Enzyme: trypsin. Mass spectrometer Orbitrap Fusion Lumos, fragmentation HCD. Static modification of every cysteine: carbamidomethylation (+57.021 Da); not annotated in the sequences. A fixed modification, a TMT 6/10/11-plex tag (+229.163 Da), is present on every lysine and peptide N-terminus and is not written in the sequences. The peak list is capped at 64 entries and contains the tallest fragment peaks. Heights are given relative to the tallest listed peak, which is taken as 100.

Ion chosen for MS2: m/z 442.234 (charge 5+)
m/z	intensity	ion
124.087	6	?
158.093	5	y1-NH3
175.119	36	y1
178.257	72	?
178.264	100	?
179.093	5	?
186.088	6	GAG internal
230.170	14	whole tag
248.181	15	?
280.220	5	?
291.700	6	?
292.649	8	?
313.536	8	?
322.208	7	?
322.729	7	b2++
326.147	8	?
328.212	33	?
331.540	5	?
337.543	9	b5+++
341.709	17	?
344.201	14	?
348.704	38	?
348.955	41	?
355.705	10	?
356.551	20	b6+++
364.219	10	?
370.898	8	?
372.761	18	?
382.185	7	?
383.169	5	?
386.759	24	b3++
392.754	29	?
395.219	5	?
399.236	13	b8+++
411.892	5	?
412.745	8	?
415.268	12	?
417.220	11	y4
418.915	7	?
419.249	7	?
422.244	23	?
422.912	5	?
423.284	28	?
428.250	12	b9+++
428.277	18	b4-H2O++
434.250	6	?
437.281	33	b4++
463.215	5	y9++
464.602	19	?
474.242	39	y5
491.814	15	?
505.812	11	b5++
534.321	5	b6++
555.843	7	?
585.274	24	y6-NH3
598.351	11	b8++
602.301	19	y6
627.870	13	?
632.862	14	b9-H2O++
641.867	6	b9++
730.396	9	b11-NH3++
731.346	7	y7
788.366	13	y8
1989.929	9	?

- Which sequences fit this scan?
  KGQTHGAGSHGEQGGGQR (secure, 99%)

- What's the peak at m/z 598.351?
  It is b8++ at m/z 598.351: the first 8 residues (KGQTHGAG), charge 2+.